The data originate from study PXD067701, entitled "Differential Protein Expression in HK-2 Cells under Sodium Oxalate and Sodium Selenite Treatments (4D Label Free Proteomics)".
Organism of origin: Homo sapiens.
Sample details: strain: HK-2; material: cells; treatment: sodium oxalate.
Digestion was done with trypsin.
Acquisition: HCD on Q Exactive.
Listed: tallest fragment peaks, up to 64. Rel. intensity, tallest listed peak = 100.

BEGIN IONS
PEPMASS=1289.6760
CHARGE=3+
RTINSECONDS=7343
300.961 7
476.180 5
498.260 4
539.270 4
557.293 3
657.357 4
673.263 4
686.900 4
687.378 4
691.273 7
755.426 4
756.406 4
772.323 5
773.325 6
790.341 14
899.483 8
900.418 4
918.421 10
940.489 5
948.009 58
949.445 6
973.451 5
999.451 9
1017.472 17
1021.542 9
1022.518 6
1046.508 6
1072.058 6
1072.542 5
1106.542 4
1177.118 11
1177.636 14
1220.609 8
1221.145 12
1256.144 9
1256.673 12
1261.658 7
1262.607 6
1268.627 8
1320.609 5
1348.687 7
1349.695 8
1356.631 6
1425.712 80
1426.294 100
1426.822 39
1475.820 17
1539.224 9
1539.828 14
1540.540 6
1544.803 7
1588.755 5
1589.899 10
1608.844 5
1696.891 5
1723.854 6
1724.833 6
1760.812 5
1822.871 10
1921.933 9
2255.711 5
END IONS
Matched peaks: y13^2 = 686.90; y17^2 = 899.48; y18^2 = 948.01; y19^2 = 1021.54; y20^2 = 1072.06; y22^2 = 1177.12; y24^2 = 1256.14; b5 = 476.18; b7 = 691.27; b8 = 790.34; b10 = 1017.47; b13 = 1356.63; b17 = 1724.83; b7-18 = 673.26; b8-18 = 772.32; b8-17 = 773.33; b10-18 = 999.45; internal PLEAS = 498.26
Assignment: GSMEASQVQVPLEASPITFPPPC[Carbamidomethyl]APERPPISPVPGAR
Probability correct: 0.90
Modifications: carbamidomethylation on C23; Chemical formula: C171H272N46O52S2; Monoisotopic mass: 3865.9495 Da; Mass error: +14.6 ppm; Backbone bonds with an ion: 11 of 36; Order not shown by the fragments: G1-A5, S6-Q7, Q9-V10, P11-E13, A14-S15, P16-I17, P21-A24, P25-R37